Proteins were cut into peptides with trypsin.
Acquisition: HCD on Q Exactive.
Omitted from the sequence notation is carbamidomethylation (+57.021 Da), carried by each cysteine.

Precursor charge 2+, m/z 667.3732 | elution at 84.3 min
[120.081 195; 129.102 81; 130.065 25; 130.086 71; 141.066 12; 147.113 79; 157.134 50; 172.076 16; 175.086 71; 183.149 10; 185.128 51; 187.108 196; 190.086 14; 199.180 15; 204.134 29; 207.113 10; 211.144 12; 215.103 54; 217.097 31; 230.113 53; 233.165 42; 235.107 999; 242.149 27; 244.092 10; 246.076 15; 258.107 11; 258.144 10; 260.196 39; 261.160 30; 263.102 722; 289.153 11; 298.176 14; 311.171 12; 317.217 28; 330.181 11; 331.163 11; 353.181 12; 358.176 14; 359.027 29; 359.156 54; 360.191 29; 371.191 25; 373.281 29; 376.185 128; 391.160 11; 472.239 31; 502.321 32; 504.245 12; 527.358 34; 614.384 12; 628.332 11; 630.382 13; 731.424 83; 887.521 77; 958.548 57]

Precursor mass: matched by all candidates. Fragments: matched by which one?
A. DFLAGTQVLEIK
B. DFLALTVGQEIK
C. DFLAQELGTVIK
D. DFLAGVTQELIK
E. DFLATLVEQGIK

D
Counting the matched b and y ions gives 8 for A, 6 for B, 6 for C, 11 for D and 7 for E.

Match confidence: confident
Peak assignments: 120.081 (immonium F), 129.102 (y1-H2O), 130.086 (y1-NH3), 147.113 (y1), 157.134 (internal LA-CO), 185.128 (internal LA), 230.113 (internal TQ), 233.165 (internal FL-CO), 235.107 (a2), 242.149 (internal LAG), 258.107 (internal QE), 258.144 (internal GVT), 260.196 (y2), 261.160 (internal FL), 263.102 (b2), 353.181 (internal QEL-H2O), 358.176 (b3-H2O), 359.156 (internal TQE), 371.191 (internal QEL), 373.281 (y3), 376.185 (b3), 472.239 (internal TQEL), 502.321 (y4), 504.245 (b5), 630.382 (y5), 731.424 (y6), 887.521 (y8), 958.548 (y9)